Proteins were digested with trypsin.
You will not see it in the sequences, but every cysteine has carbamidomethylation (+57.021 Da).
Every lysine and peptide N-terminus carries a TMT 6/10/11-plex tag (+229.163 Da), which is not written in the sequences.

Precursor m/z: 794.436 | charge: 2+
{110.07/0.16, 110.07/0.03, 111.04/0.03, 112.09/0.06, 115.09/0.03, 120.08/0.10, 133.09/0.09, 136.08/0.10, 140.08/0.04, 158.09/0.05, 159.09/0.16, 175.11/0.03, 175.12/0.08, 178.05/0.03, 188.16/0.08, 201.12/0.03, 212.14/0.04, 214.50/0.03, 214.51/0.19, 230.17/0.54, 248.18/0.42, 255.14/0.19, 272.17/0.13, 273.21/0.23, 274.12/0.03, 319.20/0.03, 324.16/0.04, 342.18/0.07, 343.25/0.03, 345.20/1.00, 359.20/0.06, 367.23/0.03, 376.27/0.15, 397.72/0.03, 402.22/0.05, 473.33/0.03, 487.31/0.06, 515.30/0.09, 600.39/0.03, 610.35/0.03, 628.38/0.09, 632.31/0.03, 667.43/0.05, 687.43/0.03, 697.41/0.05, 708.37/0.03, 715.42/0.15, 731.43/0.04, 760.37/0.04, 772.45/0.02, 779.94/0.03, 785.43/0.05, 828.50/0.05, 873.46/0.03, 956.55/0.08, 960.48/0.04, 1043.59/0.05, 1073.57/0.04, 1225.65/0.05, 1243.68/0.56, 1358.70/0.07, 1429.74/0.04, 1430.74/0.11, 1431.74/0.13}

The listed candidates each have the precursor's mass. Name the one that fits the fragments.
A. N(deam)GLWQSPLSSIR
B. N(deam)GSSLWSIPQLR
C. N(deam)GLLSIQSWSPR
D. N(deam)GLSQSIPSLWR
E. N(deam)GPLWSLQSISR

Candidate C.

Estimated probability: 0.99
Peaks accounted for:
b(1): 345.20
y(11): 1243.68
intact tag: 230.17
y(2)-NH3: 255.14
W immonium: 159.09
b(5): 715.42
y(2): 272.17
b(4): 628.38
b(3): 515.30
b(7): 956.55
y(1): 175.12
y(3)-NH3: 342.18
R-NH3 immonium: 112.09
a(3): 487.31
y(3): 359.20
b(2): 402.22
y(1)-NH3: 158.09
precursor-H2O++: 785.43
b(5)-H2O: 697.41
y(11)-H2O: 1225.65
b(6): 828.50
b(8): 1043.59
y(6): 760.37
y(8): 960.48
y(9): 1073.57
y(5): 632.31
y(7): 873.46
a(5): 687.43
int. SW: 274.12
int. LS: 201.12
a(4): 600.39